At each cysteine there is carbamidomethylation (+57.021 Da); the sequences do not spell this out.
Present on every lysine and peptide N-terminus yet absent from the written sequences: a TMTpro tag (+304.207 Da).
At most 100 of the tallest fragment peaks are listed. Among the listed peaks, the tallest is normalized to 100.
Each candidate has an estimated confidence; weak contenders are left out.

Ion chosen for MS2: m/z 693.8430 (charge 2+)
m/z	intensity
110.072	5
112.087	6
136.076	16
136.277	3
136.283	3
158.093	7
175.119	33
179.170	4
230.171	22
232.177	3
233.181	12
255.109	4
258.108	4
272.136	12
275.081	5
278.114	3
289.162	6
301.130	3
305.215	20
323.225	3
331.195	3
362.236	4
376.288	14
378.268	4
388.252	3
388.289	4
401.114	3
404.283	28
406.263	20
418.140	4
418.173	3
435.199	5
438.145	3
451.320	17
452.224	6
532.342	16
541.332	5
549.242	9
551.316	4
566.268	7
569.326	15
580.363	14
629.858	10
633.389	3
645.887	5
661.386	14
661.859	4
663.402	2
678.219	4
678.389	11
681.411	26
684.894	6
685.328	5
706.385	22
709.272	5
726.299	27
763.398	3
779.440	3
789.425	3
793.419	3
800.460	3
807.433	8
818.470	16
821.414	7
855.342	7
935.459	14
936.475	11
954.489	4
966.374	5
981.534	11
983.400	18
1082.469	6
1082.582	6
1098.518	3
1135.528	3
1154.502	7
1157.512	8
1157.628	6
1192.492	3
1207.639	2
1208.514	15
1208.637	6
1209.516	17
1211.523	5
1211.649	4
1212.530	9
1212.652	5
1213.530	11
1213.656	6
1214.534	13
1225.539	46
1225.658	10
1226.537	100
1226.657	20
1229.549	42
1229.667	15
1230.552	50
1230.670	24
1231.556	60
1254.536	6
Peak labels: 175.119 (y1 +R), 289.162 (y2 +N), 452.224 (y3 +Y), 566.268 (y4 +N), 726.299 (y5 +C), 855.342 (y6 +E), 983.400 (y7 +Q), 404.283 (b1 +V), 532.342 (b2 +Q), 661.386 (b3 +E), 821.414 (b4 +C), 935.459 (b5 +N), 1098.518 (b6 +Y), 158.093 (y1-NH3), 272.136 (y2-NH3), 435.199 (y3-NH3), 549.242 (y4-NH3), 709.272 (y5-NH3), 966.374 (y7-NH3), 376.288 (a1), 633.389 (a3), 793.419 (a4), 685.328 (p-NH3++), 418.140 (internal-QEC), 438.145 (internal-CNY), 112.087 (imm(R-NH3)), 136.076 (imm(Y)), 305.215 (whole tag)
Plausible peptides:
  VQECNYNR: 99%
Mass error: +2.3 ppm
Matched intensity: 27%
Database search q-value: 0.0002
Protein match: Plakophilin-4 (PKP4, Q99569)
Residues: 489-496
Taxon: Homo sapiens
Precursor neutral mass: 1385.671 Da
Order not shown by the fragments: none

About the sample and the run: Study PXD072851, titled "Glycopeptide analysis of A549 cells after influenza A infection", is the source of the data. Experimental condition: organism: Homo sapiens; influenza A virus; strain: A549; material: cells; fraction: F14. enzyme=trypsin. Fragmentation: HCD.